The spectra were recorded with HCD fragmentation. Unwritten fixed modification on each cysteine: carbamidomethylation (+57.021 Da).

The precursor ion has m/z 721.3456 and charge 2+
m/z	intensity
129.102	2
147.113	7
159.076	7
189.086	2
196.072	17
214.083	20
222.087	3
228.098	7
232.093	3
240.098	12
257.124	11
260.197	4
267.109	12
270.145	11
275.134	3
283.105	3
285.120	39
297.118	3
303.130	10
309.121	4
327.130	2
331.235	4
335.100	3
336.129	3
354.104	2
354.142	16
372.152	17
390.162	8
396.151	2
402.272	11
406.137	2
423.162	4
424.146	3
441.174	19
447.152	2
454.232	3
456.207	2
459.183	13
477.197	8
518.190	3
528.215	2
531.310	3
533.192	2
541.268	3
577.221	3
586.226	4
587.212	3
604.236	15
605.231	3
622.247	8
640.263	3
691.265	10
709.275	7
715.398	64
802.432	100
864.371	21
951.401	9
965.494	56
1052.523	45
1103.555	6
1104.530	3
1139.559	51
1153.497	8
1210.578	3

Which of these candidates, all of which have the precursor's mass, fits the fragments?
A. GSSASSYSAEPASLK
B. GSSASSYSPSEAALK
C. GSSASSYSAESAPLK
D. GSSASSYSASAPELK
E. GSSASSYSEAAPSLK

GSSASSYSPSEAALK (B).

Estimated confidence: firm
Labelled peaks:
- 147.113: y1
- 260.197: y2
- 331.235: y3
- 402.272: y4
- 531.310: y5
- 715.398: y7
- 802.432: y8
- 965.494: y9
- 1052.523: y10
- 1139.559: y11
- 232.093: b3
- 303.130: b4
- 390.162: b5
- 477.197: b6
- 640.263: b7
- 129.102: y1-H2O
- 214.083: b3-H2O
- 285.120: b4-H2O
- 372.152: b5-H2O
- 459.183: b6-H2O
- 622.247: b7-H2O
- 709.275: b8-H2O
- 275.134: a4
- 159.076: internal SA
- 456.207: internal PSEAA